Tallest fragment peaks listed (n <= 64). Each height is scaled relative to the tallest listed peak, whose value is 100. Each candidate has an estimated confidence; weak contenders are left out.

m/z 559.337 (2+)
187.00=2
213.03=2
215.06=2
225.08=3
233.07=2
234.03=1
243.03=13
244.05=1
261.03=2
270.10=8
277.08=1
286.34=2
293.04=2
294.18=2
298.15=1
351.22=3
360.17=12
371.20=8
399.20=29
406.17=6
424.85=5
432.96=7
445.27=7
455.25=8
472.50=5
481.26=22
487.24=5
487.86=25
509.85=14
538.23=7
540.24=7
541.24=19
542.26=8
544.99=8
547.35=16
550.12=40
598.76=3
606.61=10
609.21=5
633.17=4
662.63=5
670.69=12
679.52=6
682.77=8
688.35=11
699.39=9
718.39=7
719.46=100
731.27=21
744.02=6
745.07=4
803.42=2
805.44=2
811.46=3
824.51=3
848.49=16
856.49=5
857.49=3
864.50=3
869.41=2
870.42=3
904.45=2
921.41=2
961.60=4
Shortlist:
1) GVLEPLTNLR[Label:13C(6)] (confidence 98%)
PTMs: a heavy SILAC label on R10 | Chemical formula: C43[13C]6H86N14O15 | Cleavages seen: 5 of 9 | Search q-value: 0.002 | Organism: Homo sapiens | Observed mass: 1116.659 Da | Order not fixed by the main ion series: G1-V2, P5-L6, T7-N8, L9-R10
Explained peaks:
ion	m/z
y6	719.46
parent-H2O^2	550.12
b4	399.20
y8^2	481.26
y7	848.49
y6^2	360.17
a4	371.20
b3	270.10
b6	609.21
y7^2	424.85
y8	961.60
b8	824.51
y2	294.18

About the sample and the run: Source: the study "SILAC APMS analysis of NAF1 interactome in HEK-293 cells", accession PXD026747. The sample originates from Homo sapiens. Conditions of this sample: strain: Flp-In T-REx 293; material: cells; time: 3 h induction. Proteolytic enzyme: trypsin. Spectra were acquired on LTQ Orbitrap Elite. Expect fragment mass errors of up to 0.5 m/z.